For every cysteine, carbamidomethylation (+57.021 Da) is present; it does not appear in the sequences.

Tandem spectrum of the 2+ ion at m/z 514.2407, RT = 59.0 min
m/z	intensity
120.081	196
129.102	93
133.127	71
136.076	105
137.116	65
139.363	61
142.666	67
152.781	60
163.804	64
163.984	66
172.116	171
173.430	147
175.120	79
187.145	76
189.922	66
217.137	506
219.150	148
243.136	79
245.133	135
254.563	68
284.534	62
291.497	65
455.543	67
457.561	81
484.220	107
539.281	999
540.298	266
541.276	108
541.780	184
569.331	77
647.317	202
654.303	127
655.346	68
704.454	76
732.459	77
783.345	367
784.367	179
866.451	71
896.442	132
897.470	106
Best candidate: MLEDPQER(+10.01)
ID confidence: almost certain, 99%
Close rivals: none
Chemical formula: C35[13C]6H68N8[15N]4O16S | Precursor error: -1.1 ppm | Cleavages seen: 4 of 7 | Protein: Probable ATP-dependent RNA helicase DDX23 (DDX23, Q9BUQ8) | Position in protein: 205-212 | Taxon: Homo sapiens | Residues whose order the peaks leave open: P5-R8
Annotated peaks: 539.281 (y4) | 654.303 (y5) | 783.345 (y6) | 896.442 (y7) | 245.133 (b2) | 217.137 (a2)

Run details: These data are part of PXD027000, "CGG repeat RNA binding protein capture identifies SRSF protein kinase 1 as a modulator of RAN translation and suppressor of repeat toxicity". The sample was taken from Homo sapiens. The protease here was trypsin. For these measurements the instrument was Orbitrap Fusion and fragmentation was done by HCD.